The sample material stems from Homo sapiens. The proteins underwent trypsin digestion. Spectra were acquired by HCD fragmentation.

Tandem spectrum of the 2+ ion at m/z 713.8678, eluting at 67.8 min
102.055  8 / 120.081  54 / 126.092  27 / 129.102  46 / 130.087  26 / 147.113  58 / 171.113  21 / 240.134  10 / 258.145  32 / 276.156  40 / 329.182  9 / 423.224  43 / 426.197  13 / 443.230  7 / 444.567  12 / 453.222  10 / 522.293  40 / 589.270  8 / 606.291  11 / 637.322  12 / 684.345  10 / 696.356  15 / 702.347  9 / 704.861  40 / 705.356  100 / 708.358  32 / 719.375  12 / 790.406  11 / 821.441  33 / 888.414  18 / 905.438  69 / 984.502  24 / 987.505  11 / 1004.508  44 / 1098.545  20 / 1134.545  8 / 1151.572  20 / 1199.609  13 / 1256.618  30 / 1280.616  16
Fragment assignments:
m/z 102.055: E immonium
m/z 120.081: F immonium
m/z 129.102: y1-H2O
m/z 130.087: y1-NH3
m/z 147.113: y1
m/z 171.113: b1
m/z 258.145: y2-H2O
m/z 276.156: y2
m/z 329.182: b3
m/z 423.224: y3
m/z 426.197: b4-NH3
m/z 443.230: b4
m/z 453.222: b8^2
m/z 522.293: y4
m/z 606.291: b5
m/z 637.322: y5
m/z 702.347: b6-NH3
m/z 704.861: precursor-H2O^2
m/z 705.356: precursor-NH3^2
m/z 708.358: y6
m/z 719.375: b6
m/z 790.406: b7
m/z 821.441: y7
m/z 888.414: b8-NH3
m/z 905.438: b8
m/z 984.502: y8
m/z 1004.508: b9
m/z 1098.545: y9
m/z 1134.545: b10-NH3
m/z 1151.572: b10
m/z 1199.609: y10
m/z 1256.618: y11
m/z 1280.616: b11
Best hit: [+42.0106]-KGTNYLADVFEK [secure]
PTMs: acetylation on the N-terminus; Formula: C65H99N15O21; Theoretical neutral mass: 1425.7140 Da; Bond coverage: 11 of 11; From protein: Protein S100-A7 (S100A7, P31151); Residues: 50-61; Protein's organism: Homo sapiens; Neutral mass: 1425.721 Da